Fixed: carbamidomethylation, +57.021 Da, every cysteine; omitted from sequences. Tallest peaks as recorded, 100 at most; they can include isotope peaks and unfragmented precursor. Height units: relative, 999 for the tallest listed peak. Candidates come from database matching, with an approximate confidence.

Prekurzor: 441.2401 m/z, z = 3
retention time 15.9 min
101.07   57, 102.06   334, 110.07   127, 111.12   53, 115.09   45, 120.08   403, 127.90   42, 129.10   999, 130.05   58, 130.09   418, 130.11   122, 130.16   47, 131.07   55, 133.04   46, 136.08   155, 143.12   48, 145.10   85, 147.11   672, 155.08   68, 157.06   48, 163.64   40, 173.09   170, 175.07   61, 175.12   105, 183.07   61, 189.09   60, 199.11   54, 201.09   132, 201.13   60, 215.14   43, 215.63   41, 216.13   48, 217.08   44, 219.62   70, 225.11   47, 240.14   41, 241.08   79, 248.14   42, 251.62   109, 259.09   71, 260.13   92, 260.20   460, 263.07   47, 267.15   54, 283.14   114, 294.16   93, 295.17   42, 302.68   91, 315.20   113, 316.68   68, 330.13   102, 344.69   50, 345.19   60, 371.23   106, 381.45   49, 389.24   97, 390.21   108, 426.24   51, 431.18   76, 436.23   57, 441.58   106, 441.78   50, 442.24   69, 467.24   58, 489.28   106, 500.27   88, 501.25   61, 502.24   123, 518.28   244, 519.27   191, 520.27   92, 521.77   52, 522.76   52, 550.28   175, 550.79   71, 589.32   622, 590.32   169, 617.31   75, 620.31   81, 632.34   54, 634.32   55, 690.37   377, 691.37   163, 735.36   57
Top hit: KKM(+15.99)DLTAEELK
Probability correct: 0.99
Other contenders: none
Modifications: oxidation on M3
Calculated monoisotopic mass: 1320.6959 Da
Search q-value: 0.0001
Residues the ladder does not order: M3-D4
Ions assigned: 129.10 -> b2²⁺; 147.11 -> y1; 589.32 -> y5; 260.20 -> y2; 130.09 -> y1-NH3; 690.37 -> y6; 102.06 -> imm E; 518.28 -> y4; 173.09 -> internal TA; 590.32 -> y5+i; 691.37 -> y6+i; 201.09 -> internal AE; 502.24 -> b4-NH3; 251.62 -> b4-NH3²⁺; 371.23 -> y3-H2O; 330.13 -> internal AEE; 389.24 -> y3; 260.13 -> b4²⁺; 500.27 -> y4-H2O; 145.10 -> internal TA-CO; 241.08 -> internal EE-H2O; 431.18 -> internal TAEE; 259.09 -> internal EE; 155.08 -> internal TA-H2O; 316.68 -> b5²⁺; 501.25 -> b4-H2O; 467.24 -> b8²⁺; 522.76 -> b9-H2O²⁺; 263.07 -> internal M(+15.99)D; 215.14 -> internal LT

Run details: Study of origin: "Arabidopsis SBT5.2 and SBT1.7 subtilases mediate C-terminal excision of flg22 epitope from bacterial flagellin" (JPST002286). The study sought Arabidopsis apoplastic proteases that cleave bacterial flagellin at the C-terminus of the flg22 epitope. Proteins secreted into submerged culture medium were separated by native two-dimensional electrophoresis, active gel pieces were found with a fluorescence-quenching substrate and identified by in-gel digestion proteomics. Flagellin digests made with medium from wild-type and subtilase mutant plants were compared, and the leaf apoplast proteome was compared with the submerged culture medium proteome. Conditions of this sample: organism: Arabidopsis thaliana; strain: Columbia; material: submerged culture medium; genotype: wild type; medium: B5 liquid medium with 1% sucrose; extract: Lys-C/trypsin digest. Proteins were subjected to digestion with trypsin. Precursors were fragmented using HCD; instrument: Q Exactive.